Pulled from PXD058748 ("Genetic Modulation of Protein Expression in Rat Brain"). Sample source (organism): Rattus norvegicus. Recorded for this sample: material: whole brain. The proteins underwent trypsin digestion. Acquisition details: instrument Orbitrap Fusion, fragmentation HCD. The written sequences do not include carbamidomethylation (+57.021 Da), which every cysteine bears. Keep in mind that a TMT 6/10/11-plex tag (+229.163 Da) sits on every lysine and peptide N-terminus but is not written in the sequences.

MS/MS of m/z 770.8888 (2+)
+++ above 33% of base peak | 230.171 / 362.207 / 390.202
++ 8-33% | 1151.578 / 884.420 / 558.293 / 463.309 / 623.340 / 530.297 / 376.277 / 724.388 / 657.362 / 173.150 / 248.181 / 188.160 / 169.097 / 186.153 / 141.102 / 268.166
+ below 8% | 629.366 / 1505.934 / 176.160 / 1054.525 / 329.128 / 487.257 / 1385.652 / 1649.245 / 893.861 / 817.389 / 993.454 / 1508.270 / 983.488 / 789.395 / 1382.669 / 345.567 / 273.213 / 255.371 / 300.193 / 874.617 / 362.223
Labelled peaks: {"376.277": "y1", "463.309": "y2", "623.340": "y3", "724.388": "y4", "884.420": "y5", "983.488": "y6", "1054.525": "y7", "1151.578": "y8", "390.202": "b1", "487.257": "b2", "558.293": "b3", "657.362": "b4", "817.389": "b5", "362.207": "a1", "530.297": "a3", "629.366": "a4", "789.395": "a5", "141.102": "int. PA-CO", "169.097": "int. PA", "268.166": "int. PAV", "230.171": "cleaved tag"}
Proposed sequence: CPAVCTCSK
Estimated probability: 0.99
Modified residues: only the fixed ones
Mass error: +1.1 ppm
Explained intensity: 78%
Residues the ladder does not order: none